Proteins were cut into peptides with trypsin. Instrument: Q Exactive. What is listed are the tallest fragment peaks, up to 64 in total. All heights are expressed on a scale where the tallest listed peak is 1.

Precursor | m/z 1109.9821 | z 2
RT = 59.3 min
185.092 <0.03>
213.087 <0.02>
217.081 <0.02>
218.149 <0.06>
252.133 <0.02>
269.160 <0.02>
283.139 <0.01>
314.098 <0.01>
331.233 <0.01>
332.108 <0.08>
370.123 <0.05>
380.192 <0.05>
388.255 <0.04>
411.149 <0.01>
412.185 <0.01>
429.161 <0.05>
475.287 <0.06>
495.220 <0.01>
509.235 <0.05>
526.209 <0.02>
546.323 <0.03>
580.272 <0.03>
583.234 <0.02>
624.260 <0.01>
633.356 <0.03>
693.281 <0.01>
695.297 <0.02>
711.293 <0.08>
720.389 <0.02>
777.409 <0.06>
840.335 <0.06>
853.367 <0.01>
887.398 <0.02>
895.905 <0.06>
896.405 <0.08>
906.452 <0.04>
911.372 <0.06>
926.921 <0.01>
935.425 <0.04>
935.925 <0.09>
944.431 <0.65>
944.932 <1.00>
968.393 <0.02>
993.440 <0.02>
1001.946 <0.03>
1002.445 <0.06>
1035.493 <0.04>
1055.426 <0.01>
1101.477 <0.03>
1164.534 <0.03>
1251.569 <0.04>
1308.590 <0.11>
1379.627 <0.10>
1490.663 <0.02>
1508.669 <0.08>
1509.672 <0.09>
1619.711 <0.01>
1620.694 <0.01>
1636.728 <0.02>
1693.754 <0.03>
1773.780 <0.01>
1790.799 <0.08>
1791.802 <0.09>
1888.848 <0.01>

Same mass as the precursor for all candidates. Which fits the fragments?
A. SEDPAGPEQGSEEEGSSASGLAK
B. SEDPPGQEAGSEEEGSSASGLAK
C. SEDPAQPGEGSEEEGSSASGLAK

Answer: B, SEDPPGQEAGSEEEGSSASGLAK. Matching b and y ions: 23 for A, 31 for B and 23 for C.

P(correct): 99%
Peak annotations: 185.092 -> internal DP-28, 213.087 -> internal DP, 217.081 -> b2, 218.149 -> y2, 252.133 -> internal PPG, 283.139 -> internal PGQ, 314.098 -> b3-18, 331.233 -> y3, 332.108 -> b3, 380.192 -> internal PPGQ, 388.255 -> y4, 411.149 -> b4-18, 429.161 -> b4, 475.287 -> y5, 509.235 -> internal PPGQE, 526.209 -> b5, 546.323 -> y6, 580.272 -> internal PPGQEA, 583.234 -> b6, 633.356 -> y7, 693.281 -> b7-18, 711.293 -> b7, 720.389 -> y8, 777.409 -> y9, 840.335 -> b8, 887.398 -> y19-17^2, 895.905 -> y19^2, 896.405 -> y19^2 iso1, 906.452 -> y10, 911.372 -> b9, 935.425 -> y20-18^2, 935.925 -> y20-17^2, 944.431 -> y20^2, 944.932 -> y20^2 iso1, 968.393 -> b10, 1001.946 -> y21^2, 1002.445 -> y21^2 iso1, 1035.493 -> y11, 1055.426 -> b11, 1101.477 -> parent-17^2, 1164.534 -> y12, 1251.569 -> y13, 1308.590 -> y14, 1379.627 -> y15, 1490.663 -> y16-18, 1508.669 -> y16, 1509.672 -> y16 iso1, 1619.711 -> y17-17, 1636.728 -> y17, 1693.754 -> y18, 1773.780 -> y19-17, 1790.799 -> y19, 1791.802 -> y19 iso1